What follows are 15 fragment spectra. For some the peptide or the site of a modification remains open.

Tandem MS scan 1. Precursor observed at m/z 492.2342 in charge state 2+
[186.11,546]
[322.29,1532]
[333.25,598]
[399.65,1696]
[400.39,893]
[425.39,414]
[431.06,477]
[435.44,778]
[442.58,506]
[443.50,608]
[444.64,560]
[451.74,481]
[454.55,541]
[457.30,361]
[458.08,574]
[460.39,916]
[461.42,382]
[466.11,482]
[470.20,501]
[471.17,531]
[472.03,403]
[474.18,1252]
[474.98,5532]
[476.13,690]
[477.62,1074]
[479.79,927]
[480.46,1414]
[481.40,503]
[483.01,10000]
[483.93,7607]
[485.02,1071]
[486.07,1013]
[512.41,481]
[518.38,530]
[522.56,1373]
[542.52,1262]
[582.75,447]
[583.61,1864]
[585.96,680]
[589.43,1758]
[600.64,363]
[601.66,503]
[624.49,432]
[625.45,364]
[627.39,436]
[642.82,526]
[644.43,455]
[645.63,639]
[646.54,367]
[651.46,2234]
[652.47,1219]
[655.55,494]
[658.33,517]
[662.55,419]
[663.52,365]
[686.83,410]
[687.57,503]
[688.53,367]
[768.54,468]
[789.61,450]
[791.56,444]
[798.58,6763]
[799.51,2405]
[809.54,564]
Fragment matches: y2 322.29, y3 435.44, y4 522.56, y5 651.46, y6 798.58, b3 333.25, b6 662.55, b7 809.54, b6-H2O 644.43, b7-H2O 791.56, prec-H2O^2+ 483.01, y5 iso1 652.47, y6 iso1 799.51
Assignment: GQM(ox)ESIFR
Chance of being right: 0.80

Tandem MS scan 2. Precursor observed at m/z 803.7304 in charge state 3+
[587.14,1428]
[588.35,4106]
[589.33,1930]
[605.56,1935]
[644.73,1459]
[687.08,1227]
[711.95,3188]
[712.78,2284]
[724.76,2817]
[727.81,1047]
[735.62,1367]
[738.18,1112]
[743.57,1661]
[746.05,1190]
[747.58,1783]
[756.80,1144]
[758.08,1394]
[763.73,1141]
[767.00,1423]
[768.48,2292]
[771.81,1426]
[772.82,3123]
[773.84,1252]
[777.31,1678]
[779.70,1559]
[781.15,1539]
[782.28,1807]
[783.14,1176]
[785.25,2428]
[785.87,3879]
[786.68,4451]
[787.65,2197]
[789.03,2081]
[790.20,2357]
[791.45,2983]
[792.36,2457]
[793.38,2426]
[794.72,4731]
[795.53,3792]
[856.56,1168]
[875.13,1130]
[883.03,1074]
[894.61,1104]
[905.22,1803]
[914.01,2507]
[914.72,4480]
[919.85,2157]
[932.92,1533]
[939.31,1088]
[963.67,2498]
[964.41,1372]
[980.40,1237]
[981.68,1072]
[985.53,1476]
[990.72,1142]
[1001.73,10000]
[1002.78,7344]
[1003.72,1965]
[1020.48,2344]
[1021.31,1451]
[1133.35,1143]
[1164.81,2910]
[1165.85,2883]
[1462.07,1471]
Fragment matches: none made
Assignment: none found

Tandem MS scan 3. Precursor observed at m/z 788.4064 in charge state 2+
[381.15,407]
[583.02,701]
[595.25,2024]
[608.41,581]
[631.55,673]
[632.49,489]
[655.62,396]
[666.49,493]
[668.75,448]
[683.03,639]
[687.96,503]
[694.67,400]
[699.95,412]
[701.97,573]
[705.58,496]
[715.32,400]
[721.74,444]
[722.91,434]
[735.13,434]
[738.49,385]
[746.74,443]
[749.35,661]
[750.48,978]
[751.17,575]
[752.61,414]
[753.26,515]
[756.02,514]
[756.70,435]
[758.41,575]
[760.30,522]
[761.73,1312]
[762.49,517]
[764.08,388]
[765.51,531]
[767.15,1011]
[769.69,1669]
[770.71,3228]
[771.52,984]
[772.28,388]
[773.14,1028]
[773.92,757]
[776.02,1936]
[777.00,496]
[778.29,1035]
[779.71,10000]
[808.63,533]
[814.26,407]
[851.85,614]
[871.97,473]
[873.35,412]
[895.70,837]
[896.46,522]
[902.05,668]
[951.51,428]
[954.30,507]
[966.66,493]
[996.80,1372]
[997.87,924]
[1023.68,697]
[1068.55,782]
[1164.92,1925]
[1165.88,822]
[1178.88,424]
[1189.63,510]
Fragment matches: y5 608.41, y6 721.74, y7 808.63, y8 895.70, y9 996.80, y11 1164.92, b8-H2O 750.48, b12-NH3 1178.88, prec-H2O^2+ 779.71, y9 iso1 997.87, y11 iso1 1165.88
Assignment: QPADPATSSINLFSK
Chance of being right: 0.80

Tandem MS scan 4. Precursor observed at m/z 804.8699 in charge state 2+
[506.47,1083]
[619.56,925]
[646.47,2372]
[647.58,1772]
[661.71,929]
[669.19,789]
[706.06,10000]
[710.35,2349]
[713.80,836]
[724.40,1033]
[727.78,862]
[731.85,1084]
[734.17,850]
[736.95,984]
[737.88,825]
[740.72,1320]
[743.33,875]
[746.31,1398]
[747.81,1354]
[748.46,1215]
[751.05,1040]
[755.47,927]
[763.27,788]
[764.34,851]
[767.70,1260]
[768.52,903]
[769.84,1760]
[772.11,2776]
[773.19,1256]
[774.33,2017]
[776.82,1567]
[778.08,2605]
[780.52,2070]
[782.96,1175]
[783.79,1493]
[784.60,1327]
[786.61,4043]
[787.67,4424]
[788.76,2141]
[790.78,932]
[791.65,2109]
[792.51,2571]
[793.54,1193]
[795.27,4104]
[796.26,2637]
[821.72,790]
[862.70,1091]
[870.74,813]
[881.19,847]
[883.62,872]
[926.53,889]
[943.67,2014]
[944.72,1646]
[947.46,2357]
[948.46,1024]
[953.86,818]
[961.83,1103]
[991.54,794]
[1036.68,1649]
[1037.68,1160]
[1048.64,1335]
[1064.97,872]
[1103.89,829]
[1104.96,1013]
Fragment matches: none made
Assignment: not identified

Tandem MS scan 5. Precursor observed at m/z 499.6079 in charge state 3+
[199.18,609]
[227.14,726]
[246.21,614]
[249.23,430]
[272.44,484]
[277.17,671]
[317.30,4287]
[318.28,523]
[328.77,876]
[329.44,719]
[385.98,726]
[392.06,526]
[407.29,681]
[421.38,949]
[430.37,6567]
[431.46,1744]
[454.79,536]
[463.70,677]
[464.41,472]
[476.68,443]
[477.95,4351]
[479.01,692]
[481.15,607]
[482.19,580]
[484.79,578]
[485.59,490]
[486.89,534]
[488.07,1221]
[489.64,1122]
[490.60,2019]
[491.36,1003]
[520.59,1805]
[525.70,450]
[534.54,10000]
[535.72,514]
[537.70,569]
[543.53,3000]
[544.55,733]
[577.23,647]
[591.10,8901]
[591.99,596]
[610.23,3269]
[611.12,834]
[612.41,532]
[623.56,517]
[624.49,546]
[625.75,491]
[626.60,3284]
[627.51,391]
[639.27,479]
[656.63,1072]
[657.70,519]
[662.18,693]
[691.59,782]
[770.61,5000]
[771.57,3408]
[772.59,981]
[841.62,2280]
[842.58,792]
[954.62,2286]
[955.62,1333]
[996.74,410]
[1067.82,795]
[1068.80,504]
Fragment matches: y5 612.41, y7 770.61, y7^2+ 385.98, y8 841.62, y8^2+ 421.38, y9 954.62, y9^2+ 477.95, y10 1067.82, y10^2+ 534.54, b4 430.37, b5 543.53, b6 656.63, y12-H2O^2+ 626.60, b4 iso1 431.46, b5 iso1 544.55, b6 iso1 657.70, y8 iso1 842.58, y9 iso1 955.62, y10 iso1 1068.80
Assignment: NLMALIASARGDHK
Chance of being right: 0.45

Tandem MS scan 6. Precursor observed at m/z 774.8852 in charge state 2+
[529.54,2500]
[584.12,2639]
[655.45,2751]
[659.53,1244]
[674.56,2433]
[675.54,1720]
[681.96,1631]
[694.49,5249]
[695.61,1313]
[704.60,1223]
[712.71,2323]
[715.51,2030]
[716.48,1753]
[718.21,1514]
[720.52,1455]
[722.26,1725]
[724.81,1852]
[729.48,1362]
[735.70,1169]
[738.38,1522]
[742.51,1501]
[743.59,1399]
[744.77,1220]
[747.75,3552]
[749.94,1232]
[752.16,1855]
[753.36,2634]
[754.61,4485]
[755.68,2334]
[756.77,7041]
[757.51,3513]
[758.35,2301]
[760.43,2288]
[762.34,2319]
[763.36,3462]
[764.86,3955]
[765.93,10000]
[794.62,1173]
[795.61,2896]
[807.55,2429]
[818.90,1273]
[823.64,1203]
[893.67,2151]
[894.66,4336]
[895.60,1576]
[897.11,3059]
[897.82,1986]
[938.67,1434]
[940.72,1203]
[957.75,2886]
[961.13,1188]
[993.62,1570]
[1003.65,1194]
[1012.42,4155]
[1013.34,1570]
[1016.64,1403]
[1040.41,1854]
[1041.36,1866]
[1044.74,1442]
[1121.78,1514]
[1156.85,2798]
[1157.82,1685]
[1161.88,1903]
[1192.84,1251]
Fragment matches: none made
Assignment: no confident match

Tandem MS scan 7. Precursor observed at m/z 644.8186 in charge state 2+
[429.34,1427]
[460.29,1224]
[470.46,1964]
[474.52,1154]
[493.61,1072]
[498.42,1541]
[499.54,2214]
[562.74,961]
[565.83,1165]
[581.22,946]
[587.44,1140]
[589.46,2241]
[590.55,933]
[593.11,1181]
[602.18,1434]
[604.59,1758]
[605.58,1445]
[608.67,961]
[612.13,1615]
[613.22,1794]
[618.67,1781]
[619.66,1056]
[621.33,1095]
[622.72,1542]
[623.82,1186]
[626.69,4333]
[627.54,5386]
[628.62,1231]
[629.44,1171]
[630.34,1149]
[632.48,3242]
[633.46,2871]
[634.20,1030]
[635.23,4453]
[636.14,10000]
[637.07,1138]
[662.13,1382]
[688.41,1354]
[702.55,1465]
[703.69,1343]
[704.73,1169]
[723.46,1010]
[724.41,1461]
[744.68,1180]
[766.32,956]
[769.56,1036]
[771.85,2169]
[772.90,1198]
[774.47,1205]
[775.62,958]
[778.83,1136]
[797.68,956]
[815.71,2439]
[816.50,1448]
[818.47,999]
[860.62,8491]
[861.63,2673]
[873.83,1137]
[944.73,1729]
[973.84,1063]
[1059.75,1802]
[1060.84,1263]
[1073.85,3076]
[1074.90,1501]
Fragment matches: y3 460.29, y4 589.46, y5 688.41, y7 860.62, b4 429.34, prec-H2O^2+ 636.14, y4 iso1 590.55, y7 iso1 861.63
Assignment: SNNIGDVEWVR
Chance of being right: 0.55

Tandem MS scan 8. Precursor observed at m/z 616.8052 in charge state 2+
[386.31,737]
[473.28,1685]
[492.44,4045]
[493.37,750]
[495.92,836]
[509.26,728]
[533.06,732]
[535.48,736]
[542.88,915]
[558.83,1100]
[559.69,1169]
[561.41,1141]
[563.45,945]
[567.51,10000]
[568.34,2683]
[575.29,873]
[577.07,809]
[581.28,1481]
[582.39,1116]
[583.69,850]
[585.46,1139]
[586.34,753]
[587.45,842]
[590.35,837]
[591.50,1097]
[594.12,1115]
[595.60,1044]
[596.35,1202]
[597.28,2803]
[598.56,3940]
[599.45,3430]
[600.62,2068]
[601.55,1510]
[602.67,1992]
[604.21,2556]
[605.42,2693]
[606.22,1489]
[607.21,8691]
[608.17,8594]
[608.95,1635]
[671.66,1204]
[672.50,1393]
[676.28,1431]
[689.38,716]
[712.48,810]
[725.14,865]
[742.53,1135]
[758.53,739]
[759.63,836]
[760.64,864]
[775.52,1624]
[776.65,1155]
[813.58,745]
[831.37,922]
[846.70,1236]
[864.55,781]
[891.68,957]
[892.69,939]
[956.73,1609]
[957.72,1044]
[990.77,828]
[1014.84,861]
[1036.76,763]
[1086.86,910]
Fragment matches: y6 676.28, y11^2+ 567.51
Assignment: VPGSSEETEAVK
Chance of being right: 0.35

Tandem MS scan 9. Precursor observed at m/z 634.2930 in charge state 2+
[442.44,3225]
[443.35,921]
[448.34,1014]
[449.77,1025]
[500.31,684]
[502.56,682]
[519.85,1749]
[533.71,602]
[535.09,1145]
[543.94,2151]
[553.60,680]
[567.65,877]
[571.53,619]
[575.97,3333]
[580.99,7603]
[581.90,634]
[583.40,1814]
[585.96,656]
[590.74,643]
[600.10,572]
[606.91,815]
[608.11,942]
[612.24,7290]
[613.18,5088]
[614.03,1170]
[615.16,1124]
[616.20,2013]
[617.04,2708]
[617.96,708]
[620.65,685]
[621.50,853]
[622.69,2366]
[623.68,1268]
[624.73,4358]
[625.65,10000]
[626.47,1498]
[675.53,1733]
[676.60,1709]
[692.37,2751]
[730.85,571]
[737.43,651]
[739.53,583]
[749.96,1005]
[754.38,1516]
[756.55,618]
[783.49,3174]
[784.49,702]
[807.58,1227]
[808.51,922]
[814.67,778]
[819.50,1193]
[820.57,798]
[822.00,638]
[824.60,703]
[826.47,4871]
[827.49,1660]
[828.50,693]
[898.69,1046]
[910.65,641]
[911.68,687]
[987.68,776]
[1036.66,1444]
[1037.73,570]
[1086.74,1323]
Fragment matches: none made
Assignment: unidentified

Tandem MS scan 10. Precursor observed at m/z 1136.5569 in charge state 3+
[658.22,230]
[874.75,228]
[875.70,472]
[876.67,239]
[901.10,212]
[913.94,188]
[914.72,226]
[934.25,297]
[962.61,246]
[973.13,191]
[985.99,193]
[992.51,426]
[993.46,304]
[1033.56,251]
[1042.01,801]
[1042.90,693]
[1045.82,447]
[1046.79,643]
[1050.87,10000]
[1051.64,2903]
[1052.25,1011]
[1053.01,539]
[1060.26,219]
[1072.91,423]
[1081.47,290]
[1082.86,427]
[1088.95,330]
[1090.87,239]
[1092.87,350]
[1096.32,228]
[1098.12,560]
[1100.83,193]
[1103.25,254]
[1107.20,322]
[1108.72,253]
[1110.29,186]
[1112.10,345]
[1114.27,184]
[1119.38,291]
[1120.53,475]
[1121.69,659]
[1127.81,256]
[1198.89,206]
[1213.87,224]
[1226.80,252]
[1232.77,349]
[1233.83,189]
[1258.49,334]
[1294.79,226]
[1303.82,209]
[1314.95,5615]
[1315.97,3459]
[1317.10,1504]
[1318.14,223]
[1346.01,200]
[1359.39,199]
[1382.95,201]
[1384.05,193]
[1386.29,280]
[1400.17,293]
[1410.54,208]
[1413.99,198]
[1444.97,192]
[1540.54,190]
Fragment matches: none made
Assignment: none found

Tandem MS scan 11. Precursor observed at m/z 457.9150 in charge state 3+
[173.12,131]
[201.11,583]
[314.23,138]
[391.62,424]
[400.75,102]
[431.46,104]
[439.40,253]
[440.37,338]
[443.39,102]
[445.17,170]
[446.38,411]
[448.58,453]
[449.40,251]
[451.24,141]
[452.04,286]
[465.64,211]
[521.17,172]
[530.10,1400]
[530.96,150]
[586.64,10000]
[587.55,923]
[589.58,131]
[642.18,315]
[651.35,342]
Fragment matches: y7^2+ 465.64, y8^2+ 530.10, y9^2+ 586.64, b2 201.11
Assignment: AELEEIVHYLR
Chance of being right: 0.85
Theoretical neutral mass: 1370.7194 Da
Precursor error: +2.7 ppm
Explained intensity: 70%
Bonds covered: 3 of 10
Order not fixed by the main ion series: A1-E2, E5-R11

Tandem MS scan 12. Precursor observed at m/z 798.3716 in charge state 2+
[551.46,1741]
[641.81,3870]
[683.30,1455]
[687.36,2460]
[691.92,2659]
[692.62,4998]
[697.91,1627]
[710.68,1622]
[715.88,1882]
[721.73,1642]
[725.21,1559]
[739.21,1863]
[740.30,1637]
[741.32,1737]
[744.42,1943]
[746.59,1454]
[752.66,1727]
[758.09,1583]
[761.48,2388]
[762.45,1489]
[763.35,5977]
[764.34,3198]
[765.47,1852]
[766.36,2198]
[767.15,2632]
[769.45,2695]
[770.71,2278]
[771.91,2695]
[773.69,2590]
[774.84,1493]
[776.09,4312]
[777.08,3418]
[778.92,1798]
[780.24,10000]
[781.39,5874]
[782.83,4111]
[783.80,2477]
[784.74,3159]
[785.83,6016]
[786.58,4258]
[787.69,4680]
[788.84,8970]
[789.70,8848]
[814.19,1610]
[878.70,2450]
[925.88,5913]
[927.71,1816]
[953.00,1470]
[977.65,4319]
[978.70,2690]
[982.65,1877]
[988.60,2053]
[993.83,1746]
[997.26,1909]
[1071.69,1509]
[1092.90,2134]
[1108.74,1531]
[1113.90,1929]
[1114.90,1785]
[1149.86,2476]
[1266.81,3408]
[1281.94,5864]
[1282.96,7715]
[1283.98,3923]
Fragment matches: none made
Assignment: no reliable match

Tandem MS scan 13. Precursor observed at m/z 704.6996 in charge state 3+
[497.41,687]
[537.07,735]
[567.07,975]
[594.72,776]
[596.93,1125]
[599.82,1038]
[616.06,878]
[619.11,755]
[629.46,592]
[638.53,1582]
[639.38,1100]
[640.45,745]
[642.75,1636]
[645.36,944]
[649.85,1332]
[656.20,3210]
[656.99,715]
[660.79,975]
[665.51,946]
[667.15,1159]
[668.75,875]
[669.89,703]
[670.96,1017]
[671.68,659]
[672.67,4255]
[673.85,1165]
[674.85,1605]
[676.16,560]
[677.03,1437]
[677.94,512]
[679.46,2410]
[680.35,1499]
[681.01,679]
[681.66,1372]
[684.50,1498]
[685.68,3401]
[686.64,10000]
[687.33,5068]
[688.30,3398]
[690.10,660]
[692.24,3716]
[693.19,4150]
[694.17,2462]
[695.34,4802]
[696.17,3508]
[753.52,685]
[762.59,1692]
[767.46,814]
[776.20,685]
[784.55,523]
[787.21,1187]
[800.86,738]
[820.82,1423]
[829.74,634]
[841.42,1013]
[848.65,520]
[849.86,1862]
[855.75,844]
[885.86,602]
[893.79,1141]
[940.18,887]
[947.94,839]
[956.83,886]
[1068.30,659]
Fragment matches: none made
Assignment: unassigned

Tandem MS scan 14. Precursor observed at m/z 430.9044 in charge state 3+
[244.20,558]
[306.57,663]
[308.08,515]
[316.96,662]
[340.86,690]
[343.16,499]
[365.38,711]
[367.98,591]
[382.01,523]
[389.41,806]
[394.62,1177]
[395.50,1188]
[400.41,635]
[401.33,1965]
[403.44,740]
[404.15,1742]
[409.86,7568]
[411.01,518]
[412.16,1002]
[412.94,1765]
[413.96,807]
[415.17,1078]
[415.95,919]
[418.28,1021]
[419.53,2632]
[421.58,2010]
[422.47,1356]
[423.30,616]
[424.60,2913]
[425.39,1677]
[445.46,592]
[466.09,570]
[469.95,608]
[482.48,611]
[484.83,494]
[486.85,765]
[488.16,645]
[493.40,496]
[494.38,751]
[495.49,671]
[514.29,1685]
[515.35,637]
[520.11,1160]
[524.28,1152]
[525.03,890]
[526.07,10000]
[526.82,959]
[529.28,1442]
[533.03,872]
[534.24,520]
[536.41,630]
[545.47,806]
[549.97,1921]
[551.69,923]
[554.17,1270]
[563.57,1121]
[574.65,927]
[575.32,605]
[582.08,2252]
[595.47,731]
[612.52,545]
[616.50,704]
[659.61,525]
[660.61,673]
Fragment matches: y2 244.20, y4 529.28, y6^2+ 389.41, b3 401.33, b4 514.29, b8^2+ 524.28, b4 iso1 515.35
Assignment: FRPITM(ox)ERPK
Chance of being right: 0.60

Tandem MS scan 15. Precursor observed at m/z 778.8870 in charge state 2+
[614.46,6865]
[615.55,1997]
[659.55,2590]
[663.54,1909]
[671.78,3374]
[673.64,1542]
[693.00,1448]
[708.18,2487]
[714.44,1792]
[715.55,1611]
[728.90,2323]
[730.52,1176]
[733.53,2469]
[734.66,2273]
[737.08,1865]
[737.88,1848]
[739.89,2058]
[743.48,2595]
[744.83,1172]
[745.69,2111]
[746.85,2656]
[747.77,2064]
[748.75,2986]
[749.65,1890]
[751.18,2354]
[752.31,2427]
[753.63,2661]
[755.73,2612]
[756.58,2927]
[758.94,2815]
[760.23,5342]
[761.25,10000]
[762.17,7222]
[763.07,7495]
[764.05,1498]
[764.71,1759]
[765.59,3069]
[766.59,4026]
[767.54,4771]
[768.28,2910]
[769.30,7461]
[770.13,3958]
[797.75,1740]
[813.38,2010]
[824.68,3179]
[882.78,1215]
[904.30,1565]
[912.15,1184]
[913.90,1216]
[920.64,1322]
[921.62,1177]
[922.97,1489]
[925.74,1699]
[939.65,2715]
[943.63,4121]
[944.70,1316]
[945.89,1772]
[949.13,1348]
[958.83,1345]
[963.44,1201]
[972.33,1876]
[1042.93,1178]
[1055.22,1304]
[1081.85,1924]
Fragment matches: none made
Assignment: unknown

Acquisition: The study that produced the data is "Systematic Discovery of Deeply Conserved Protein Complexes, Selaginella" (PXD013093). This sample is of Selaginella moellendorffii origin. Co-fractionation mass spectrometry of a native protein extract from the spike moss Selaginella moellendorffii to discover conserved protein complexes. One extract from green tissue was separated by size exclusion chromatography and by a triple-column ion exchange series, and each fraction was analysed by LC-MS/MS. The digest was prepared with trypsin. Recorded on Orbitrap Fusion Lumos. Low-resolution MS/MS; allow 0.5 m/z on fragment masses.